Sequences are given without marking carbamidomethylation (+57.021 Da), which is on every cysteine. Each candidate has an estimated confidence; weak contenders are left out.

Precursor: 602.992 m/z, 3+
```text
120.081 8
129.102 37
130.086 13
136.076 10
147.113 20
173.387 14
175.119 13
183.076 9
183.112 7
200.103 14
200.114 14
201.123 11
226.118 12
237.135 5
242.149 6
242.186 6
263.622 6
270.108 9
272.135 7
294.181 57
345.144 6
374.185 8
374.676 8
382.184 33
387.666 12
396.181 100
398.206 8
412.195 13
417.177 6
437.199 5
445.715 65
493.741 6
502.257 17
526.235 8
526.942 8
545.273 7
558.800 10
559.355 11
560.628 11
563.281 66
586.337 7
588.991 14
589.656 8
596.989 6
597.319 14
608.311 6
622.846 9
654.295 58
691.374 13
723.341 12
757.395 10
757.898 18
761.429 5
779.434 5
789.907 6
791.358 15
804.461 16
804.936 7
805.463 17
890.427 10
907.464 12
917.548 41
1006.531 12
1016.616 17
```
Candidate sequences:
  (carb)-RPDNQHVILKPGDFK (confidence 0.85)
  other (confidence 0.15)
PTMs: carbamylation on the N-terminus
Elemental formula: C80H127N25O23
Share of listed intensity explained: 71%
Order not fixed by the main ion series: P2-D3, P11-D13
Assigned peaks:
y1 +K 147.113
y2 +F 294.181
y5 +PGD 563.281
y6 +K 691.374
y7 +L 804.461
y8 +I 917.548
y9 +V 1016.616
b1 +(carb)-R 200.114
b3 +PD 412.195
b4 +N 526.235
b4^2 263.622
b5 +Q 654.295
b6 +H 791.358
b6^2 396.181
b7 +V 890.427
b7^2 445.715
b8^2 +I 502.257
b9^2 +L 558.800
b10^2 +K 622.846
b13^2 +PGD 757.395
y1-H2O 129.102
y1-NH3 130.086
y5-H2O 545.273
b6-NH3^2 387.666
b7-NH3^2 437.199
b8-NH3^2 493.741
precursor-H2O^3 596.989
precursor-NH3^3 597.319
internal HV 237.135
internal LK 242.186
internal PGD 270.108
internal KPGD 398.206
internal PGDF 417.177
imm. F 120.081
y7+i 805.463

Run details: Experimental condition: organism: human gut microbiota; material: fecal microbes (stool). Cleaved with trypsin. MS2 spectra: HCD, acquired on Orbitrap Fusion.